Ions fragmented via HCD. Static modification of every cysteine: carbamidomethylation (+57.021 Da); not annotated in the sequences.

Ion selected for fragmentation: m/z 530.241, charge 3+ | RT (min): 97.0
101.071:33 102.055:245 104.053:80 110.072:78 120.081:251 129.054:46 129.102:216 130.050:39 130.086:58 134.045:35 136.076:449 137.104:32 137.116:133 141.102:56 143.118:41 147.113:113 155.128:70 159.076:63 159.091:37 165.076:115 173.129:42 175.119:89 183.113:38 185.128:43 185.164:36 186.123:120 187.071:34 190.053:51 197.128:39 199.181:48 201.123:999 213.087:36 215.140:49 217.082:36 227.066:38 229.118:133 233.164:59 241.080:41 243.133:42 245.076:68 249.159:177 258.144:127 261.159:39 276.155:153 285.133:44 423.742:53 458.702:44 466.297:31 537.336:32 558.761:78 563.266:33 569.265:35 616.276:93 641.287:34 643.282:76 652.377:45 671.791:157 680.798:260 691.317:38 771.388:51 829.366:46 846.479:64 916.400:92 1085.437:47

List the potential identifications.
DIEDSISHETADEK - 0.99

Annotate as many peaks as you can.
y1 +K 147.11, y2 +E 276.16, y5 +TAD 563.27, y7 +HE 829.37, y8 +S 916.40, y8^2+ 458.70, y10^2+ +SI 558.76, y11^2+ +D 616.28, y12^2+ +E 680.80, b2 +DI 229.12, y1-H2O 129.10, y1-NH3 130.09, y2-H2O 258.14, y12-H2O^2+ 671.79, a2 201.12, internal-AD-CO 159.08, internal-AD 187.07, internal-IE-CO 215.14, internal-ED-CO 217.08, internal-ED-H2O 227.07, internal-IE 243.13, internal-ED 245.08, imm. E 102.06, imm. H 110.07

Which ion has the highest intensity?
m/z 201.123 = a2; the first 2 residues (DI), charge 1+, minus CO.

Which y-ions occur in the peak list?
y1, y2, y5, y7, y8, y10, y11 and y12.